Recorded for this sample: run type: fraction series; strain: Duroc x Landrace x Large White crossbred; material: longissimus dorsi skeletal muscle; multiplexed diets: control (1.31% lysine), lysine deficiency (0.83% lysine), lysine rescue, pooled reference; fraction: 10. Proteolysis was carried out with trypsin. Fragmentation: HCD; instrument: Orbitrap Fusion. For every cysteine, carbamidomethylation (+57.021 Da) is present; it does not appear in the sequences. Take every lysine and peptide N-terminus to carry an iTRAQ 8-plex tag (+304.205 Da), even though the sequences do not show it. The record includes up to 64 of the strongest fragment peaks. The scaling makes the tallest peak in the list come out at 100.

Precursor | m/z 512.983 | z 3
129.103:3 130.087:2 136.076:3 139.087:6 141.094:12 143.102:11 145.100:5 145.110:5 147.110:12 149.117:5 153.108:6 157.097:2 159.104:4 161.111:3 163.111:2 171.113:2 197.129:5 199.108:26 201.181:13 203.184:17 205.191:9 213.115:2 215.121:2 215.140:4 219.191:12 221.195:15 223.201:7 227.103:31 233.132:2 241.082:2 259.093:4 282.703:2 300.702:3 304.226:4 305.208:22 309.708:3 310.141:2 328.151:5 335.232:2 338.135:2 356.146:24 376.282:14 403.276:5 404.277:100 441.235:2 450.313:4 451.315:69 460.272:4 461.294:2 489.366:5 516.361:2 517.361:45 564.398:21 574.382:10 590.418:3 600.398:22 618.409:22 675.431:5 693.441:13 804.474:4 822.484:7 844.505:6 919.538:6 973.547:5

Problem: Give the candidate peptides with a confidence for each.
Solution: VITPEEIK
Confidence: 99%

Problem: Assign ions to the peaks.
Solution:
int. TP-CO 171.113
int. IT-H2O 197.129
int. TP 199.108
int. IT 215.140
int. PE 227.103
int. EE-H2O 241.082
int. EE 259.093
y2²⁺ 282.703
int. TPE 328.151
int. PEE-H2O 338.135
int. PEE 356.146
a1 376.282
b1 404.277
int. ITPE 441.235
y1 451.315
y5²⁺ 460.272
a2 489.366
b2 517.361
y2 564.398
a3 590.418
b3-H2O 600.398
b3 618.409
y3-H2O 675.431
y3 693.441
y4-H2O 804.474
y4 822.484
b5 844.505
y5 919.538
b6 973.547

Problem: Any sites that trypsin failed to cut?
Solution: No missed cleavages.

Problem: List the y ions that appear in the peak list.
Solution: y1, y2, y3, y4 and y5.

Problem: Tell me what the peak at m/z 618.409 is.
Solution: The peak at m/z 618.409 comes from b3, that is, the first 3 residues (VIT), charge 1+.